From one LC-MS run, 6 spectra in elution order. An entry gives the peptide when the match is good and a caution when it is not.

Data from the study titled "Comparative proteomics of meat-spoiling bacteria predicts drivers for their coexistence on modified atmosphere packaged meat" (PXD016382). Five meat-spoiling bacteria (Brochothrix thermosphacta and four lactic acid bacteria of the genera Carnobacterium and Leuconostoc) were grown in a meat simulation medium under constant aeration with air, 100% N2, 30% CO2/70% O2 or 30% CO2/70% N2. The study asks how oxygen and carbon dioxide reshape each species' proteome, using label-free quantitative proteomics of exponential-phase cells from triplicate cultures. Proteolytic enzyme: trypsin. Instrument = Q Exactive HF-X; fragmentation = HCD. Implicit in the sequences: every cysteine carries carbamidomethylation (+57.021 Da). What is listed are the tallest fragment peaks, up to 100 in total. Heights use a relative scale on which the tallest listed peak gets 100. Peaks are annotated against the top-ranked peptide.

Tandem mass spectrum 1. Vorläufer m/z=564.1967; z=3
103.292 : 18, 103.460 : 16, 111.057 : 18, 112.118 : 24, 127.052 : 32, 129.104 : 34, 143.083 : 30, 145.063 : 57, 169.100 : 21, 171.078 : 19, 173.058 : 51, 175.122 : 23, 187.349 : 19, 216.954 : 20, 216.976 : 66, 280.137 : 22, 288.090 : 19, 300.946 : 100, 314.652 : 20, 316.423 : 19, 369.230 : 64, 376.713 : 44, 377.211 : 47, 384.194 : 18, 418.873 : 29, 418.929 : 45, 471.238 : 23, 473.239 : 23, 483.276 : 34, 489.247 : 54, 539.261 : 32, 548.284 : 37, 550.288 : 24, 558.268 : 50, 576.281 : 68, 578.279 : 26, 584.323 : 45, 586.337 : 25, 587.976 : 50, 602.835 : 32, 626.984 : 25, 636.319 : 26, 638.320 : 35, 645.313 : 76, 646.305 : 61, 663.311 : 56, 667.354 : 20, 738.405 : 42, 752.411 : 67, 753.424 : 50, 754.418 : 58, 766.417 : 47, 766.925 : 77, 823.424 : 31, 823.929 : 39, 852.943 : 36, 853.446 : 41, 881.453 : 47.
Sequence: no peptide assigned
Observed mass: 1689.568 Da

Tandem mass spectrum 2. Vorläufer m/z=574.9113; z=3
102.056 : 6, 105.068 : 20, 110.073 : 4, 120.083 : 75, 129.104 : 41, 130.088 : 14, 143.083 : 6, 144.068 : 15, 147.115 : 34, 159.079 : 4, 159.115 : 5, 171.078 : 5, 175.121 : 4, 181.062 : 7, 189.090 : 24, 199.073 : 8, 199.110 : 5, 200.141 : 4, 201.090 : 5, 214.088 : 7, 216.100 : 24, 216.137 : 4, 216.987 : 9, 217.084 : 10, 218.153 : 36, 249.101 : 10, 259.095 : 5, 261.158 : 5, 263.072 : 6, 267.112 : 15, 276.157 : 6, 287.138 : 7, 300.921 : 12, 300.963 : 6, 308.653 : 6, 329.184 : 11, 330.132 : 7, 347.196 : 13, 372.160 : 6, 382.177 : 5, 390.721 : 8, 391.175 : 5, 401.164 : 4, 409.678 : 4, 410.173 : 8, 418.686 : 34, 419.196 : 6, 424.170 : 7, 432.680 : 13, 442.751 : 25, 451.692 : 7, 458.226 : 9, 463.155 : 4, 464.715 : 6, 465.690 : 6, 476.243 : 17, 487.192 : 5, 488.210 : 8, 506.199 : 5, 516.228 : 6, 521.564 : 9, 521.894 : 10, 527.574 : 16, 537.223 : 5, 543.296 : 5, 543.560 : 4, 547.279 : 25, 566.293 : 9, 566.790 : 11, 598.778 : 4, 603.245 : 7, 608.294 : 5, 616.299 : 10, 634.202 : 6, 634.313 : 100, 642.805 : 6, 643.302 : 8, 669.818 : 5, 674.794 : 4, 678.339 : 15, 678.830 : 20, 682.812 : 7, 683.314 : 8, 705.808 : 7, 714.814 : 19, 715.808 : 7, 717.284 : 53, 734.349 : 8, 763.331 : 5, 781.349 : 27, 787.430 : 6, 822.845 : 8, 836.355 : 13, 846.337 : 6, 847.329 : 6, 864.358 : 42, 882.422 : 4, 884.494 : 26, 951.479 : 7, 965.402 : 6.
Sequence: unidentified
Observed mass: 1721.712 Da

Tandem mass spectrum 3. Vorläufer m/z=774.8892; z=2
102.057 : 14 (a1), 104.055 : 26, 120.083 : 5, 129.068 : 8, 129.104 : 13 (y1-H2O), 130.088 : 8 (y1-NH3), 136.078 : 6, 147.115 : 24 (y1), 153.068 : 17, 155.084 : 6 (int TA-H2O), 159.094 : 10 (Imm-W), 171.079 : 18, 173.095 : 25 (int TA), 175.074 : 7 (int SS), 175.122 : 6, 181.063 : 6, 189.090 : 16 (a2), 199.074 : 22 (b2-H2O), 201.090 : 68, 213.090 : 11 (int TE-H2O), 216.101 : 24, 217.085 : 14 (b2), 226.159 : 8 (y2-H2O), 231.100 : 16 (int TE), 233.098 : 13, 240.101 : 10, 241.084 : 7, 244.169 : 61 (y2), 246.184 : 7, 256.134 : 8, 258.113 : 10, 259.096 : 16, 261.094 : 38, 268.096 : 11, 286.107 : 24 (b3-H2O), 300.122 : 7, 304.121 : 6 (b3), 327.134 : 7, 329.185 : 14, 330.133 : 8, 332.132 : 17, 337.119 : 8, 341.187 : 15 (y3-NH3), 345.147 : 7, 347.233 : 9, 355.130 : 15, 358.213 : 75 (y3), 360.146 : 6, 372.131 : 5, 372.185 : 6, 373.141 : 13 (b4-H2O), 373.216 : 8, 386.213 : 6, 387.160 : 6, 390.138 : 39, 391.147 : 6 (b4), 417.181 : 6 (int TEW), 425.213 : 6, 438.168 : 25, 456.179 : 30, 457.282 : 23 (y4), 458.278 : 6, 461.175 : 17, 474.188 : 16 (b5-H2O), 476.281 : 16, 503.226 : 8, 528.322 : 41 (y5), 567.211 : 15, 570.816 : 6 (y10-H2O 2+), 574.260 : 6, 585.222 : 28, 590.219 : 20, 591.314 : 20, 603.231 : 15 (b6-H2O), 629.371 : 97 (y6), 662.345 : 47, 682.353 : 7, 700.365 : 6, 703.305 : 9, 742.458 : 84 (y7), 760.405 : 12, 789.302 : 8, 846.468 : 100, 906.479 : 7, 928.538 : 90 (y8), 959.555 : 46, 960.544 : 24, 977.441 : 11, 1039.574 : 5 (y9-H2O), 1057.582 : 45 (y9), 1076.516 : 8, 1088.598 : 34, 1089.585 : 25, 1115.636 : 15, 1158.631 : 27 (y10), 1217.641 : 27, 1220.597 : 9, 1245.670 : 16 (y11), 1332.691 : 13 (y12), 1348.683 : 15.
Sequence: ESSSTEWLTAVNPK - 0.99
Monoisotopic mass: 1547.7468 Da
Error: +11.0 ppm
Explained intensity: 45%
Backbone bonds with an ion: 12 of 13
Protein match: MBL fold metallo-hydrolase (CKN69_08105, A0A5F0MUK7)
Observed mass: 1547.764 Da

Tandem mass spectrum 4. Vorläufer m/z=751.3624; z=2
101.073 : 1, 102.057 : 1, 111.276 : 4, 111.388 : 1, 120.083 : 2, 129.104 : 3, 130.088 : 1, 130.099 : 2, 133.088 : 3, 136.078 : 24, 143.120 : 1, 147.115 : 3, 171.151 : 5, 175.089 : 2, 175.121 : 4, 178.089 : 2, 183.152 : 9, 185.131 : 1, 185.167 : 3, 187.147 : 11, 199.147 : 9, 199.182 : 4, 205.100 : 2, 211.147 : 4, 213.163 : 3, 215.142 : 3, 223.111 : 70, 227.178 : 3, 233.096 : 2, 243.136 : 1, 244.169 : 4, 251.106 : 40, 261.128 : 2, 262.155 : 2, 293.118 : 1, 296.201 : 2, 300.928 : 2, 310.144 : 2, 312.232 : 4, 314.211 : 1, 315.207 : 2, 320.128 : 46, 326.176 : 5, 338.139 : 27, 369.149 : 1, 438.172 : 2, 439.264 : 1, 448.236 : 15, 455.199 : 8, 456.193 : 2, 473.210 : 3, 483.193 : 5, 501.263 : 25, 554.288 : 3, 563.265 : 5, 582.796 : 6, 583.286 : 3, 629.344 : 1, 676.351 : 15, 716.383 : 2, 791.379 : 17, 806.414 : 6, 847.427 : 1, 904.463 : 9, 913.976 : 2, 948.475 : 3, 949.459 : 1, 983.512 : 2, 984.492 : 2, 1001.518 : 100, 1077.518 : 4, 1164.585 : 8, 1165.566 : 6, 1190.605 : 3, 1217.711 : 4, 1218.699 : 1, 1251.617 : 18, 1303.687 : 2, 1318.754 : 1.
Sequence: no reliable match
Observed mass: 1500.710 Da

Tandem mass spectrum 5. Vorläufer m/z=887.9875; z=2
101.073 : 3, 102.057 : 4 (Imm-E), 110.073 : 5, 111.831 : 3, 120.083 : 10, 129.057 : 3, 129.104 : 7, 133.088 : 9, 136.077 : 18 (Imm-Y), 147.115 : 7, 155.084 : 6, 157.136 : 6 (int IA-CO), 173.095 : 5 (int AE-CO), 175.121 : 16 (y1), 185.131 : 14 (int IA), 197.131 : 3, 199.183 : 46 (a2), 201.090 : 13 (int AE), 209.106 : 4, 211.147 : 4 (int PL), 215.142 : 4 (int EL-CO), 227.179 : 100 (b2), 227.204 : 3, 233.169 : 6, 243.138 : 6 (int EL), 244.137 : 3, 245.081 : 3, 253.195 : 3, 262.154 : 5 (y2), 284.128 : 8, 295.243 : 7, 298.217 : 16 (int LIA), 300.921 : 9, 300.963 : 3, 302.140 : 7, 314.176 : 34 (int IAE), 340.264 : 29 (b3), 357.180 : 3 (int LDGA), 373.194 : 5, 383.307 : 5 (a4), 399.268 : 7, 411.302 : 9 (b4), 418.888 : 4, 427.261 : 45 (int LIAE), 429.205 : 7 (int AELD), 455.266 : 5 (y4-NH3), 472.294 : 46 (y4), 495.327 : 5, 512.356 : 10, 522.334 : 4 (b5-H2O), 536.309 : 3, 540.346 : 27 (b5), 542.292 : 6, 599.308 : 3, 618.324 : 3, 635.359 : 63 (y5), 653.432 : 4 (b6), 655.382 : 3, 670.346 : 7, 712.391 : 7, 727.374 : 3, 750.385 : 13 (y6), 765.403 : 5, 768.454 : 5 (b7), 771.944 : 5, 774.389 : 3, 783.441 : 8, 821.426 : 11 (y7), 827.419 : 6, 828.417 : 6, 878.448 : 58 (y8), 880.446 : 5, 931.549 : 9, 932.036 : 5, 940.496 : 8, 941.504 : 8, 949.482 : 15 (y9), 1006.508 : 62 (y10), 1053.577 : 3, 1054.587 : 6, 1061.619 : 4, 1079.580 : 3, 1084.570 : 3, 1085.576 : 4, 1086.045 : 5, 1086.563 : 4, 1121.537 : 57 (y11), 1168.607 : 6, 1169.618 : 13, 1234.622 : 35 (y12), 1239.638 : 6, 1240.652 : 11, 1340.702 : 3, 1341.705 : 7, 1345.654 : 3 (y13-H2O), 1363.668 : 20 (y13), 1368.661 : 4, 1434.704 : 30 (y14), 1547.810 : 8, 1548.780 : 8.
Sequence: ILIAELDGAGADYPLSR selected as M+1 - 0.90
Monoisotopic mass: 1772.9309 Da
Explained intensity: 71%
Backbone bonds with an ion: 14 of 16
Observed mass: 1773.960 Da (M+1 peak)

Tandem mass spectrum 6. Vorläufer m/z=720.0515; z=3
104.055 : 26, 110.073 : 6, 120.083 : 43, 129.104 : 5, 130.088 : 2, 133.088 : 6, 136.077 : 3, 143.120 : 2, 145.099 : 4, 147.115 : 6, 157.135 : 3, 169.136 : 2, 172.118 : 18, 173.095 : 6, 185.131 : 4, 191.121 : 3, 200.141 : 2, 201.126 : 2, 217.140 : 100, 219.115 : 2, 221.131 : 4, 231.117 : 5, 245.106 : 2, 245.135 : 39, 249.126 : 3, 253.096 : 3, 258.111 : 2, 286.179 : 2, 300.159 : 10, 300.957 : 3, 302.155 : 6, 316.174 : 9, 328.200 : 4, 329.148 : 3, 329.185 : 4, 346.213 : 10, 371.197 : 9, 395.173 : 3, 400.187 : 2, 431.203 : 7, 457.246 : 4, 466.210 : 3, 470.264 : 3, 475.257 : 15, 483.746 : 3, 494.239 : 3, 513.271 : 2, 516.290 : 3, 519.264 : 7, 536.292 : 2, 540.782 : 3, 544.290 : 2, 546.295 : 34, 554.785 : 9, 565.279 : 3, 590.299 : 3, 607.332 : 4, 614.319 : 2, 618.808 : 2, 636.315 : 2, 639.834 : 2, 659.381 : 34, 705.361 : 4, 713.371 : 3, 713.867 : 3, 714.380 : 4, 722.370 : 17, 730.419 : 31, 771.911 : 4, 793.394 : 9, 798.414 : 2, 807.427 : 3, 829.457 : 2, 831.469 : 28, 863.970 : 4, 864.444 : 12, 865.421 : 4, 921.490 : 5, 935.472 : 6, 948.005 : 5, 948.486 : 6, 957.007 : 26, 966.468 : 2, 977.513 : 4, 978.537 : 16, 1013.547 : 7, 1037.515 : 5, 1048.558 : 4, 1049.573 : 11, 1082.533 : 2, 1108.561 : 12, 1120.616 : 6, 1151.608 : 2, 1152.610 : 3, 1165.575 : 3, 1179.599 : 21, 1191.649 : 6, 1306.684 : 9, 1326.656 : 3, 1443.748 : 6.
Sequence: no reliable match
Observed mass: 2157.133 Da